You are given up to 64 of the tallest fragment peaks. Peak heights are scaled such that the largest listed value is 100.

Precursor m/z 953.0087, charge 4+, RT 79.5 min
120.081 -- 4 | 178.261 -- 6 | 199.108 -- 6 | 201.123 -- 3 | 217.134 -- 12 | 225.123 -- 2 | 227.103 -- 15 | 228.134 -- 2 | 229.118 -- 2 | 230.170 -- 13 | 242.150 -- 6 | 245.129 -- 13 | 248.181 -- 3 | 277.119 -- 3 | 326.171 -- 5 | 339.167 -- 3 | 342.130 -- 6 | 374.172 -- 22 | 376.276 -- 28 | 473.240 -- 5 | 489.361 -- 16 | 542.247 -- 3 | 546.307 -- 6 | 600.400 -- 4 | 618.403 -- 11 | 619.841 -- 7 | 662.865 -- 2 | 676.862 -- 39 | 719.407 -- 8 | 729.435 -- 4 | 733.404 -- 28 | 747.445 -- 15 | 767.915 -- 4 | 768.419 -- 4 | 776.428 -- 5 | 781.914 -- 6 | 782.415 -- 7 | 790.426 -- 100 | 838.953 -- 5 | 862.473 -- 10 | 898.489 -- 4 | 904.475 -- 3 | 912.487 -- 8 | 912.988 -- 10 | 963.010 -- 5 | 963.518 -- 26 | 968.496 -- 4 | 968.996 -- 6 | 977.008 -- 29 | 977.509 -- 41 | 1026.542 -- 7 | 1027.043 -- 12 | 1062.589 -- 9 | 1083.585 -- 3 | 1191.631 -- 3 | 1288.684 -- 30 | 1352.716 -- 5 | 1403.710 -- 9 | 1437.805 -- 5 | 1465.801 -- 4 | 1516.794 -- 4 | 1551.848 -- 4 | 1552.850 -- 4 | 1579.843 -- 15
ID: (+229.16)-LTRPGSSYFNLNPFEVLQIDPEVTDEEIK(+229.16) (high)
Modifications: a TMT 6/10/11-plex tag on the N-terminus and a TMT 6/10/11-plex tag on K29; Explained intensity: 92%; Cleavages seen: 21 of 28; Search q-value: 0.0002; Protein match: DnaJ homolog subfamily C member 8 (Dnajc8, A0A9J7JFJ1); Organism: Cricetulus griseus; Precursor neutral mass: 3808.006 Da
Marked peaks: y1 376.276 | y2 489.361 | y3 618.403 | y4 747.445 | y5 862.473 | y6 963.518 | y7 1062.589 | y8 1191.631 | y9 1288.684 | y10 1403.710 | y11 1516.794 | b3 600.400 | b8++ 546.307 | b9++ 619.841 | b10 1352.716 | b10++ 676.862 | b11 1465.801 | b11++ 733.404 | b12 1579.843 | b12++ 790.426 | b13++ 838.953 | b14++ 912.487 | b15++ 977.008 | b16++ 1026.542 | y4-H2O 729.435 | b12-NH3++ 781.914 | b15-NH3++ 968.496 | a11 1437.805 | a12 1551.848 | internal PE-CO 199.108 | internal VT 201.123 | internal PF-CO 217.134 | internal PE 227.103 | internal NL 228.134 | internal EV 229.118 | internal LQ 242.150 | internal PF 245.129 | internal FE 277.119 | internal IDP 326.171 | internal DPE 342.130 | internal PFE 374.172 | internal PFEV 473.240 | internal PEVTD 542.247 | imm. F 120.081 | whole tag 230.170 | b12-NH3++ isotope 782.415 | b14++ isotope 912.988 | b15-NH3++ isotope 968.996 | b15++ isotope 977.509 | b16++ isotope 1027.043 | a12 isotope 1552.850

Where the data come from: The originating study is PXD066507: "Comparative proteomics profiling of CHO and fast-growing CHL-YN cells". Sample from Cricetulus griseus. Recorded for this sample: tmt channels: CHO-K1-IgG cells, CHL-YN-IgG cells, lung tissue (triplicates); fraction: 12. Proteolysis was carried out with trypsin. How were the spectra acquired? On Orbitrap Fusion Lumos, using HCD.